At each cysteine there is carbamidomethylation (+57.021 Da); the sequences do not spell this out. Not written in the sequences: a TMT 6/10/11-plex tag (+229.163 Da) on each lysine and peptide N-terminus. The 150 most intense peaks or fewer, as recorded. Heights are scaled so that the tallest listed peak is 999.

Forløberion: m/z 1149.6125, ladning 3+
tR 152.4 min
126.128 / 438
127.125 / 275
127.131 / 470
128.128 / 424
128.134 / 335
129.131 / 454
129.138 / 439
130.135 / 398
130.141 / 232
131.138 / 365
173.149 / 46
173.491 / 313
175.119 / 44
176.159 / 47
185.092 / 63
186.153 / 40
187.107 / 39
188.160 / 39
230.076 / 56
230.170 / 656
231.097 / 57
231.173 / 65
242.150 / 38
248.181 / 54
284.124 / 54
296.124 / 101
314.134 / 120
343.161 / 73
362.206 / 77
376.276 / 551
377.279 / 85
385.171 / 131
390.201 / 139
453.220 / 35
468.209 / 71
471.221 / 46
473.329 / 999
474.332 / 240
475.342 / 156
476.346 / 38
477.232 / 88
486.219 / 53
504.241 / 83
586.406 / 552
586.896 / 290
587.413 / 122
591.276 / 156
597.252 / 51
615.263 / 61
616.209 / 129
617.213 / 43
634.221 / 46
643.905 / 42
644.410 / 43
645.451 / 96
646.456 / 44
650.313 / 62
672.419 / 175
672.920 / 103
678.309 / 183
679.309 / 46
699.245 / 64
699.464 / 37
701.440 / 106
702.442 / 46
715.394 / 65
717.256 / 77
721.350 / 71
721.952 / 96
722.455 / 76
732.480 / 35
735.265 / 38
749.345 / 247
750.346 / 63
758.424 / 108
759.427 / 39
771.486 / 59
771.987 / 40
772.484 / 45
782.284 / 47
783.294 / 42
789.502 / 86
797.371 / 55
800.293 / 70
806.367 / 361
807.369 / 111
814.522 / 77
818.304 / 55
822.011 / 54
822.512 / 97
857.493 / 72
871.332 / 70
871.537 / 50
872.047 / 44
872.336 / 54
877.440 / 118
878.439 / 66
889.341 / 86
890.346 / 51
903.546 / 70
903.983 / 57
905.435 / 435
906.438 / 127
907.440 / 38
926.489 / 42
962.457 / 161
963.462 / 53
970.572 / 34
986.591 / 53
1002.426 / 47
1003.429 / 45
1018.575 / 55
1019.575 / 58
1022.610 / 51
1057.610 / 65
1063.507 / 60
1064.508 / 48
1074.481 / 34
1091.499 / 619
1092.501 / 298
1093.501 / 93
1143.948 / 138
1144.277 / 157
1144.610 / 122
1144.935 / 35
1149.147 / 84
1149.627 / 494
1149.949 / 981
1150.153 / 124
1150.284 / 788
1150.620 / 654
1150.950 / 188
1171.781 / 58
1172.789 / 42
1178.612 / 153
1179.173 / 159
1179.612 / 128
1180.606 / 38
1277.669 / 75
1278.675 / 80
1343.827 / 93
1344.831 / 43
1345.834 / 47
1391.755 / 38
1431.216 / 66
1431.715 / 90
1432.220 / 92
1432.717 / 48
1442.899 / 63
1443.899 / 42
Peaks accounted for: 376.276 y1 +K, 473.329 y2 +P, 701.440 y4 +DI, 814.522 y5 +L, 1171.781 y6 +K, 643.905 y7++ +D, 1343.827 y8 +G, 672.419 y8++, 1442.899 y9 +V, 721.952 y9++, 771.486 y10++ +V, 822.011 y11++ +T, 871.537 y12++ +V, 986.591 y14++ +TE, 390.201 b1 +C, 477.232 b2 +S, 591.276 b3 +N, 678.309 b4 +S, 749.345 b5 +A, 806.367 b6 +G, 905.435 b7 +V, 962.457 b8 +G, 1091.499 b9 +E, 1431.216 b24++, 1074.481 b9-NH3, 362.206 a1, 650.313 a4, 721.350 a5, 877.440 a7, 1063.507 a9, 1143.948 p-NH3+++, 185.092 int PS, 231.097 int TE, 284.124 int GEP, 296.124 int EPS-H2O, 314.134 int EPS, 343.161 int GVGE, 385.171 int PSEA, 486.219 int PSEAT, 615.263 int PSEATE, 699.464 int KLDI, 230.170 cleaved tag, 126.128 reporter ion, 127.125 reporter ion, 127.131 reporter ion, 128.128 reporter ion, 128.134 reporter ion, 129.131 reporter ion, 129.138 reporter ion, 130.135 reporter ion, 130.141 reporter ion, 131.138 reporter ion, 231.173 cleaved tag M+1, 377.279 y1 M+1, 474.332 y2 M+1, 644.410 y7++ M+1, 672.920 y8++ M+1, 679.309 b4 M+1, 702.442 y4 M+1, 722.455 y9++ M+1, 750.346 b5 M+1, 771.987 y10++ M+1, 772.484 y10++ M+2, 807.369 b6 M+1, 822.512 y11++ M+1, 878.439 a7 M+1, 906.438 b7 M+1, 907.440 b7 M+2, 963.462 b8 M+1, 1064.508 a9 M+1, 1092.501 b9 M+1, 1093.501 b9 M+2, 1144.277 p-NH3+++ M+1, 1144.610 p-NH3+++ M+2, 1144.935 p-NH3+++ M+3, 1172.789 y6 M+1, 1344.831 y8 M+1, 1345.834 y8 M+2, 1431.715 b24++ M+1, 1432.220 b24++ M+2, 1432.717 b24++ M+3, 1443.899 y9 M+1
Possible peptides:
#1 CSNSAGVGEPSEATEVTVVGDKLDIPK (prob. 99%)
Mods: only the fixed ones
Calculated monoisotopic mass: 3445.8219 Da
Share of listed intensity explained: 62%
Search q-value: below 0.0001
Measured neutral mass: 3445.816 Da

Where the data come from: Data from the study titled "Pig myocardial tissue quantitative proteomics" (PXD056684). Taxon: Sus scrofa domesticus. Experimental condition: strain: Large White; material: myocardial tissue. The sample was digested using trypsin. Peptides were fragmented with HCD and the spectra were recorded on Orbitrap Fusion.